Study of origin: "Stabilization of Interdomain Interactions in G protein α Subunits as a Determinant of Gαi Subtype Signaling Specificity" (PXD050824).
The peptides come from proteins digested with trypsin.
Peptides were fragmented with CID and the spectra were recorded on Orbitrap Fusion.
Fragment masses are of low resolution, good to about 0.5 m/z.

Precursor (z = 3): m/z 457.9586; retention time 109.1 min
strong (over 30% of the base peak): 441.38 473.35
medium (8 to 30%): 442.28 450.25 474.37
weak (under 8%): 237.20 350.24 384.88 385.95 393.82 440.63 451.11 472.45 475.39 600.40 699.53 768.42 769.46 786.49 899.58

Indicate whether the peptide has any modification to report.
Reportable modification: yes; a TMT 6/10/11-plex tag on the N-terminus and a TMT 6/10/11-plex tag on K9.

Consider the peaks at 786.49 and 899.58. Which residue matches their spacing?
A difference of 113.09 is observed; it matches leucine or isoleucine (L/I), residue mass 113.08.

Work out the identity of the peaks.
441.38  b(7)-H2O²⁺
473.35  y(2)
450.25  b(7)²⁺
474.37  y(2) M+1
768.42  b(6)-H2O
237.20  y(2)²⁺
899.58  b(7)
786.49  b(6)
384.88  b(6)-H2O²⁺
769.46  b(6)-H2O M+1
393.82  b(6)²⁺
600.40  b(4)
699.53  b(5)

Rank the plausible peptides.
[TMT6plex]-GDVVVSLPK[TMT6plex]
Confidence: fairly confident, 90%
Not ruled out: none found